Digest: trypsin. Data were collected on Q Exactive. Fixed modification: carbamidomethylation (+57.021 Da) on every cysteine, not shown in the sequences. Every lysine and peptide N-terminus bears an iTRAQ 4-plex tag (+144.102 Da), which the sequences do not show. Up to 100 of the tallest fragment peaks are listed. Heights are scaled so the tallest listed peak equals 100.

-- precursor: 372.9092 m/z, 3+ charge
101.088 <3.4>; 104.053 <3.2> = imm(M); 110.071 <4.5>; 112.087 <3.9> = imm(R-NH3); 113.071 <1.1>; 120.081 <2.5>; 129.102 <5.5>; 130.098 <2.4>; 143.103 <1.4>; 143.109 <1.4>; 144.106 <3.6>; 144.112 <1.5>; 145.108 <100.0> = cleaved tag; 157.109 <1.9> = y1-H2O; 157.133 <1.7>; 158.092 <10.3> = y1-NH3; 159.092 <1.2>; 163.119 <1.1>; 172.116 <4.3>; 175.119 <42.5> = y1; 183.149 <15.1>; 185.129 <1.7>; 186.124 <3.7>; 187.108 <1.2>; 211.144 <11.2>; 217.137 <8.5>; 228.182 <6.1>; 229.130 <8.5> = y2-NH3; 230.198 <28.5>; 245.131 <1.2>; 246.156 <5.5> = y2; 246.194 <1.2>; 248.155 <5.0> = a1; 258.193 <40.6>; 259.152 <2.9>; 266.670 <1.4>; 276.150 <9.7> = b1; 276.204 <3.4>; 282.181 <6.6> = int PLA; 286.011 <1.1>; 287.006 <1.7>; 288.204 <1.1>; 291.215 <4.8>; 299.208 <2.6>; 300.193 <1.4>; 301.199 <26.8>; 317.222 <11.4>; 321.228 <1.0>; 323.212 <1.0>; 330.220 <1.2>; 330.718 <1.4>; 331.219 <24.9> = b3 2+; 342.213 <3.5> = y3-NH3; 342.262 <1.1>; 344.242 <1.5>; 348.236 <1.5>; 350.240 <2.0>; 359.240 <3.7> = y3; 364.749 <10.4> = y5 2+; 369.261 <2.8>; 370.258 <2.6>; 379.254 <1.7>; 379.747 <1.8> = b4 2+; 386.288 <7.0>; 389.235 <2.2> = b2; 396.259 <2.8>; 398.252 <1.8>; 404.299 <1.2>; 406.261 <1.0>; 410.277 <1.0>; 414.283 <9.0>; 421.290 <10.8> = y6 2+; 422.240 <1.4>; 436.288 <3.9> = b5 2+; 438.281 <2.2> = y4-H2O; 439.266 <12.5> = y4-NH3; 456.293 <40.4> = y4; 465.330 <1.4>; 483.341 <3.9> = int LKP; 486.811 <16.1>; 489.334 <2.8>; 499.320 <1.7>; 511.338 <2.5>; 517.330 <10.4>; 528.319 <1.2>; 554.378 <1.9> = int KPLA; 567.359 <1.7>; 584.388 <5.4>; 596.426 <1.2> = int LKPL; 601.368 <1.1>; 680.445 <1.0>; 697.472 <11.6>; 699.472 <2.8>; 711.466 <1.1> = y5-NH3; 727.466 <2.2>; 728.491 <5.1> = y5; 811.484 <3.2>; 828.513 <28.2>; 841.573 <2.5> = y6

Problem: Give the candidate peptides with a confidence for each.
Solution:
1) MLKPLAR - firm

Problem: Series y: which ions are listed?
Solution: y1, y2, y3, y4, y5 and y6.

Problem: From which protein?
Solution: Acetyl-CoA acetyltransferase, cytosolic (Acat2, Q8CAY6), residues 273 to 279; number of other genes with the same peptide: 1.

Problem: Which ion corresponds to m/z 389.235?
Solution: The peak at m/z 389.235 is assigned to b2, which represents the first 2 residues (ML), charge 1+.

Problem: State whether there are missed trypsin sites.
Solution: No site was missed.